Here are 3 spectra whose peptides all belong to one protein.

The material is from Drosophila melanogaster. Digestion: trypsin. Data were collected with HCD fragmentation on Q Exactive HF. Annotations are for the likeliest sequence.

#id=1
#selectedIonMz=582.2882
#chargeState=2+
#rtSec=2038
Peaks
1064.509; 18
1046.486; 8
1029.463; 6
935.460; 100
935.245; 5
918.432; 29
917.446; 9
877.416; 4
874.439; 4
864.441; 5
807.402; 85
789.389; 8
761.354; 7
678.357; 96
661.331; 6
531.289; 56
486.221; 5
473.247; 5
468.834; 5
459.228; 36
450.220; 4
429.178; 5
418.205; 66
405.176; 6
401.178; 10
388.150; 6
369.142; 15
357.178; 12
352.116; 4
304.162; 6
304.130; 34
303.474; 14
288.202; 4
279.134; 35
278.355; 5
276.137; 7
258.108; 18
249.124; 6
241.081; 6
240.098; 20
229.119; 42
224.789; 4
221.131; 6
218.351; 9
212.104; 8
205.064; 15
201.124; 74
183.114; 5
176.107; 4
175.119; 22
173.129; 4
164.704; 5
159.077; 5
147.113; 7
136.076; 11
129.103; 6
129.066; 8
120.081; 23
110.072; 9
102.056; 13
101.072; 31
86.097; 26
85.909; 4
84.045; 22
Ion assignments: 935.460 (y7); 678.357 (y5); 807.402 (y6); 201.124 (a2); 418.205 (y3); 531.289 (y4); 229.119 (b2); 459.228 (y7-H2O^2); 101.072 (imm(Q)); 918.432 (y7-NH3); 86.097 (imm(L/I)); 120.081 (imm(F)); 84.045 (imm(E-H2O)); 175.119 (y1); 240.098 (int(EQ-H2O)); 258.108 (int(EQ)); 1064.509 (y8); 102.056 (imm(E)); 357.178 (b3); 401.178 (y3-NH3); 917.446 (y7-H2O); 1046.486 (y8-H2O); 789.389 (y6-H2O); 304.162 (y2); 405.176 (int(QEF)); 661.331 (y5-NH3); 486.221 (b4)
Top candidate: VEQEFINER
Match confidence: 0.99
Other candidates: -

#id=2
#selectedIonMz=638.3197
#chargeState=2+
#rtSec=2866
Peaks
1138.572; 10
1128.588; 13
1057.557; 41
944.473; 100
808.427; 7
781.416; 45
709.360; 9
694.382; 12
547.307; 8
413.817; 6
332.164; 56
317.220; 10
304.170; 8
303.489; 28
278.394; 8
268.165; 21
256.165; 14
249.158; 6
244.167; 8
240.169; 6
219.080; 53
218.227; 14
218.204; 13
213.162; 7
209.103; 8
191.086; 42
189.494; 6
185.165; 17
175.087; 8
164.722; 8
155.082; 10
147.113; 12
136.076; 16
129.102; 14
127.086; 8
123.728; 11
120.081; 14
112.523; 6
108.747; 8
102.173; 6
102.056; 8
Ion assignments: 944.473 (y8); 332.164 (b3); 219.080 (b2); 781.416 (y7); 191.086 (a2); 1057.557 (y9); 268.165 (b3-CH4SO); 136.076 (imm(Y)); 120.081 (imm(F)); 129.102 (y1-H2O); 1128.588 (y10); 147.113 (y1); 694.382 (y6); 317.220 (y3); 155.082 (b2-CH4SO); 547.307 (y5); 304.170 (a3); 102.056 (imm(E))
Top candidate: M[+15.9949]AIYSFTEGIK
Match confidence: 0.99
Other candidates: -

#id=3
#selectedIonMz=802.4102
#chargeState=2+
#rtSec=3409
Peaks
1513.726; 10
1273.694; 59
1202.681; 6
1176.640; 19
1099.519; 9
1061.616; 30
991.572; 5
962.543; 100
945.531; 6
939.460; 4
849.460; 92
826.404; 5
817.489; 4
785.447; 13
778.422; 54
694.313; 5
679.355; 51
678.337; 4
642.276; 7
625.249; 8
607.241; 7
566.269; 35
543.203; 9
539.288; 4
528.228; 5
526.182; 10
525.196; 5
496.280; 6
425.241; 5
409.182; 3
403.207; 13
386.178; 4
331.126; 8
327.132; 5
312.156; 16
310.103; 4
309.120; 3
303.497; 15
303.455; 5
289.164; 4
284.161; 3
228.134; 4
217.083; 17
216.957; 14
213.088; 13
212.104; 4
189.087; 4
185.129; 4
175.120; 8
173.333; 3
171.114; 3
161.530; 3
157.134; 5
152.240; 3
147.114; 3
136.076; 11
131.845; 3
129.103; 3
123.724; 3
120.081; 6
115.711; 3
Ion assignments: 962.543 (y8); 849.460 (y7); 1273.694 (y11); 778.422 (y6); 679.355 (y5); 566.269 (y4); 1061.616 (y9); 1176.640 (y10); 217.083 (b2); 312.156 (int(PDV)); 213.088 (int(PD)); 403.207 (y3); 136.076 (imm(Y)); 526.182 (b5-NH3); 543.203 (b5); 331.126 (b3); 175.120 (y1); 625.249 (b6-NH3); 642.276 (b6); 496.280 (int(PDVLA)); 826.404 (b8); 157.134 (int(LA-CO)); 425.241 (int(PDVL)); 327.132 (int(DNP)); 525.196 (b5-H2O); 212.104 (int(NP)); 386.178 (y3-NH3); 189.087 (a2); 185.129 (int(LA)); 289.164 (y2); 171.114 (int(AV))
Top candidate: TDNPDVLAVLYNNR
Match confidence: 0.99
Other candidates: -

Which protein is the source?
DNA polymerase interacting tetratricopeptide repeat-containing, protein of 47 kDa (Dpit47, A1Z6M6).

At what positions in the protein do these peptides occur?
MAIYSFTEGIK (109-119), TDNPDVLAVLYNNR (122-135), VEQEFINER (381-389).

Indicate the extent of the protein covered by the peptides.
Coverage = 34/396 residues = 9%.